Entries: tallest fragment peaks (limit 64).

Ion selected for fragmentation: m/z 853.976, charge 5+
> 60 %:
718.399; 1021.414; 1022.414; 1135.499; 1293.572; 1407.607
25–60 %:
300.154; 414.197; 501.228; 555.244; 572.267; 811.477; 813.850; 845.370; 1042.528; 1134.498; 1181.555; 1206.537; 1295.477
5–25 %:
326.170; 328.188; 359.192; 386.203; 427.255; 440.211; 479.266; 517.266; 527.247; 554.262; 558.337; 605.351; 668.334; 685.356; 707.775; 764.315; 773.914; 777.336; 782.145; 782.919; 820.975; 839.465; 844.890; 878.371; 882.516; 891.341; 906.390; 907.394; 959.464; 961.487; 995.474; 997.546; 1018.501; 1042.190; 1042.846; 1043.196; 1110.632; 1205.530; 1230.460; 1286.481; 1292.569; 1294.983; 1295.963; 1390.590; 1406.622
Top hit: HGQSNEHEQDHDLVEEDDDDDELEPEVIDAPGVTGKPR (prob. 0.90)
Modifications: none | Theoretical neutral mass: 4264.8541 Da | Share of listed intensity explained: 28% | Bond coverage: 14 of 37 | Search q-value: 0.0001 | Measured neutral mass: 4264.844 Da | Order taken from the database: H1-D12, E16-D21, P25-E26, P31-V33, T34-R38
Interpreted peaks: {"PEV internal": 326.170, "DLV internal": 328.188, "y14+++": 479.266, "y5": 558.337, "y12++": 605.351, "b12++": 707.775, "y14++": 718.399, "b13++": 764.315, "y15-H2O++": 773.914, "y15++": 782.919, "y8": 811.477, "b14++": 813.850, "y16++": 839.465, "b15++": 878.371, "y9": 882.516, "y10": 997.546, "y11": 1110.632, "b21++": 1230.460, "b22++": 1294.983, "b22++ isotope": 1295.477}
Likely also present: DALNSAIDEEMSADPK, charge 2, m/z 853.38; its peaks: b3 300.154, y3 359.192, b4 414.197, b5 501.228, y5 517.266, b6 572.267, b7 685.356, y8 906.390, y9 1021.414, y10 1134.498, y11 1205.530, y12 1292.569

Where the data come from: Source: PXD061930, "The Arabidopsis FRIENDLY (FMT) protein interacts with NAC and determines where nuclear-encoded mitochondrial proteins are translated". Species sampled: Arabidopsis thaliana. Sample details: material: seedlings; time: 8 days growth, 6 h biotin labelling; medium: liquid medium; extract: streptavidin-purified biotinylated proteins, on-bead trypsin digest. Peptides were generated by digestion with trypsin. The peptides were measured on Q Exactive Plus.